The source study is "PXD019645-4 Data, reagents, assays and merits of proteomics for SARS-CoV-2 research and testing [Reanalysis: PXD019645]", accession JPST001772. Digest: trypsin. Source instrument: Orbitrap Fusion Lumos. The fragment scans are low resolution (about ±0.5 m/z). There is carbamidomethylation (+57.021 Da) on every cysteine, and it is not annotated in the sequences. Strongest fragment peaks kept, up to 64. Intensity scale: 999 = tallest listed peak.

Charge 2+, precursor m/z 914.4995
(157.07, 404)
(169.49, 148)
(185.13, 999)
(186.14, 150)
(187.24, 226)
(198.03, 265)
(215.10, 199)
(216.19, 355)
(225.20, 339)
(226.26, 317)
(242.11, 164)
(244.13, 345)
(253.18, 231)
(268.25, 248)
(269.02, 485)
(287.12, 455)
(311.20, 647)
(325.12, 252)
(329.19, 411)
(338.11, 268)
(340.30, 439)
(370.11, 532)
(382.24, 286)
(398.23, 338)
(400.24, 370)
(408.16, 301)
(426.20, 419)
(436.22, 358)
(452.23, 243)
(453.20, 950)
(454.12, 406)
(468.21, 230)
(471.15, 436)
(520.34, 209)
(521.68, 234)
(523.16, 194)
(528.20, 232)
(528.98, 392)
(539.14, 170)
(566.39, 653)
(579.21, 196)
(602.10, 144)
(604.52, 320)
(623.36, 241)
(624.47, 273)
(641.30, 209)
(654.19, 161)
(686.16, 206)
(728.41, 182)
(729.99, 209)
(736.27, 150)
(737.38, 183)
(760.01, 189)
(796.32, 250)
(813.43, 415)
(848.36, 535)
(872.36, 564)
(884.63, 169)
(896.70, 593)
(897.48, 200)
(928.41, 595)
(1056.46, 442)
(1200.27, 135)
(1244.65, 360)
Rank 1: LAANTLSTPSGSSLQRPK - secure
Modifications: none
Calculated mass: 1826.9850 Da
Intensity explained: 35%
Precursor neutral mass: 1826.984 Da
Order not fixed by the main ion series: L1-A2, A3-N4, P9-S10, G11-S12, P17-K18
Fragment assignments: 244.13 [y2], 400.24 [y3], 528.20 [y4], 641.30 [y5], 728.41 [y6], 872.36 [y8], 1056.46 [y10], 528.98 [y10^2+], 579.21 [y11^2+], 1244.65 [y12], 729.99 [y14^2+], 185.13 [b2], 370.11 [b4], 471.15 [b5], 382.24 [y3-H2O], 623.36 [y5-H2O], 453.20 [b5-H2O], 654.19 [b7-NH3], 157.07 [a2]